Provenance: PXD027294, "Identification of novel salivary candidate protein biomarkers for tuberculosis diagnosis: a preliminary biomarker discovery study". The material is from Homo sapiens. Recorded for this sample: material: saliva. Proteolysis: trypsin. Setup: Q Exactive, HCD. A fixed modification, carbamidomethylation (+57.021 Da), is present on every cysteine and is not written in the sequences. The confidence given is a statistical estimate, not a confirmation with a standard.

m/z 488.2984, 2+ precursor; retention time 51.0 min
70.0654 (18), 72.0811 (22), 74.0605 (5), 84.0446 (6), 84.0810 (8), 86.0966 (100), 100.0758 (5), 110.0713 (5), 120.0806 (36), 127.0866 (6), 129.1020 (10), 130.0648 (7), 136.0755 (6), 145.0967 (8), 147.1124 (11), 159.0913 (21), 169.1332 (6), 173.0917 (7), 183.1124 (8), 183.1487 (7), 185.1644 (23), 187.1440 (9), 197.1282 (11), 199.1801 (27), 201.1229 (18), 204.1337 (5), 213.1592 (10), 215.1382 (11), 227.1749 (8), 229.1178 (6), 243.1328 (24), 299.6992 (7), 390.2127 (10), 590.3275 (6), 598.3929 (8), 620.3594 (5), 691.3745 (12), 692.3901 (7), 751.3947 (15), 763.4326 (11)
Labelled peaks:
  147.1124 y1 +K
  692.3901 y6
  763.4326 y7 +A
  213.1592 b2 +VL
  129.1020 y1-H2O
  185.1644 a2
  201.1229 internal-VE-CO
  229.1178 internal-VE
  72.0811 V immonium
  84.0446 E-H2O immonium
  84.0810 K-NH3 immonium
  86.0966 L/I immonium
  120.0806 F immonium
Possible identities:
1. VLAAFVEVK	0.35
Neutral mass: 974.582 Da